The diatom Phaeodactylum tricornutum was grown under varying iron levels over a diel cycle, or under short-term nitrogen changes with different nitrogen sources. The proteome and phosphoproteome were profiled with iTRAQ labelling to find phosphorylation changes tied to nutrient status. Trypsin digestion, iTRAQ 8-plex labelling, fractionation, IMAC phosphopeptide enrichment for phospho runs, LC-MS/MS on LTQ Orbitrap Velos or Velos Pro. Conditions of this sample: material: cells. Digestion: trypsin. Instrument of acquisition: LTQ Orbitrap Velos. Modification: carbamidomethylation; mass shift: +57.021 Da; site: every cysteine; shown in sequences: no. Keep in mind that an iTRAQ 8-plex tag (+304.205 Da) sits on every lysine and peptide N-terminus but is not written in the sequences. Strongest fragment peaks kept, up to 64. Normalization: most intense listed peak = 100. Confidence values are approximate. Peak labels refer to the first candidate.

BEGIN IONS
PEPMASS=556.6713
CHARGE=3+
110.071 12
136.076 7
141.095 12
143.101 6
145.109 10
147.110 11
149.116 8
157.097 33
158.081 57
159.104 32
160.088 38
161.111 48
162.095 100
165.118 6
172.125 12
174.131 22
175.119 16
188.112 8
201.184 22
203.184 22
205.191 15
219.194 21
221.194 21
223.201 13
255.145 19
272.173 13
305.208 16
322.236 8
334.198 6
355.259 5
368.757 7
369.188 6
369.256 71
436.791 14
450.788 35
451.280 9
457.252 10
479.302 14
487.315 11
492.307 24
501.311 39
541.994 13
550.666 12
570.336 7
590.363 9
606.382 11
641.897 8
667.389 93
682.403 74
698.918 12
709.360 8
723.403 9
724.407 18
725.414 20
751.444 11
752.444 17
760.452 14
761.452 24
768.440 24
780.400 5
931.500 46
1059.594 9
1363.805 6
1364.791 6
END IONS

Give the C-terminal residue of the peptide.
Arginine [R].

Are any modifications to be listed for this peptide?
No, nothing to report.

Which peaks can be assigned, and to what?
y6: 667.389
b1^2+: 369.256
y8: 931.500
b3^2+: 501.311
b2^2+: 450.788
y7: 768.440
b3-H2O^2+: 492.307
y2-NH3: 255.145
y1: 175.119
y2: 272.173
b7^2+: 698.918
parent-H2O^3+: 550.666
b5^2+: 606.382
y4: 457.252
b6^2+: 641.897
Imm-Y: 136.076
y5: 570.336
y6^2+: 334.198
y3-NH3: 369.188

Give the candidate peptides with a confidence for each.
#1 KYTPLANPR | near certain

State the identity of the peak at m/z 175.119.
The peak at m/z 175.119 belongs to y1, i.e. the last residue (R), charge 1+.

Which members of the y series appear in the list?
y1, y2, y4, y5, y6, y7 and y8.

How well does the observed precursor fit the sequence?
By calculation the m/z is 556.6733, which means an error of -3.5 ppm.

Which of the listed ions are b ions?
b1, b2, b3, b5, b6 and b7.